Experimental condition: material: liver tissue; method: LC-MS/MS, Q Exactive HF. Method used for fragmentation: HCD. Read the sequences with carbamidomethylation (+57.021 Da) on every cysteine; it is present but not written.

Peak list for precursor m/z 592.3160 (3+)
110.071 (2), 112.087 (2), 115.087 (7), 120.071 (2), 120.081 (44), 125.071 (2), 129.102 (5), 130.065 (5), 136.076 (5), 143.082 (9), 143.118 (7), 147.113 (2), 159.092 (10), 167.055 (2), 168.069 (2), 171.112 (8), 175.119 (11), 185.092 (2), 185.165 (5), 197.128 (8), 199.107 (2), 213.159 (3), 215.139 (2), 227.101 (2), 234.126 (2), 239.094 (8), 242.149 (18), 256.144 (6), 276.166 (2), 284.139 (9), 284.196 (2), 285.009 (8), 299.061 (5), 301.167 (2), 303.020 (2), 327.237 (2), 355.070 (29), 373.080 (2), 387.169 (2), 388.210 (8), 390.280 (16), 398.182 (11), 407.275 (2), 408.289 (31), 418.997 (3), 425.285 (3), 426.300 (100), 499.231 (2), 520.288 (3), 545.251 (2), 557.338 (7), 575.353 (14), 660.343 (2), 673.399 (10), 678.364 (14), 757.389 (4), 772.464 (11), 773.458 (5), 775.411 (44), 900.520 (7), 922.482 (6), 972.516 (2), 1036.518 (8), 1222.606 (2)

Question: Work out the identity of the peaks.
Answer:
y1: 175.119
y2: 276.166
y4: 520.288
y6: 678.364
y7: 775.411
y7 2+: 388.210
y8: 922.482
y9: 1036.518
y10: 1222.606
y11 2+: 660.343
b2: 143.082
b3: 242.149
b2-H2O: 125.071
a2: 115.087
AVI internal: 284.196
PSAM internal: 387.169
PWN internal: 398.182
TPWN internal: 499.231
PWNF internal: 545.251
imm(R-NH3): 112.087
imm(F): 120.081
imm(W): 159.092

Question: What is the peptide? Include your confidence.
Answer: AAVITPWNFPSAMITR (99%)

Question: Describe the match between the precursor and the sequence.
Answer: Theoretical m/z = 592.3151, thus error = +1.4 ppm.

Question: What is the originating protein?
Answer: Succinate-semialdehyde dehydrogenase, mitochondrial (ALDH5A1, P51649), residues 198 to 213.

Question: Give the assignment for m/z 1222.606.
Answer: It is y10 at m/z 1222.606: the last 10 residues (WNFPSAMITR), charge 1+.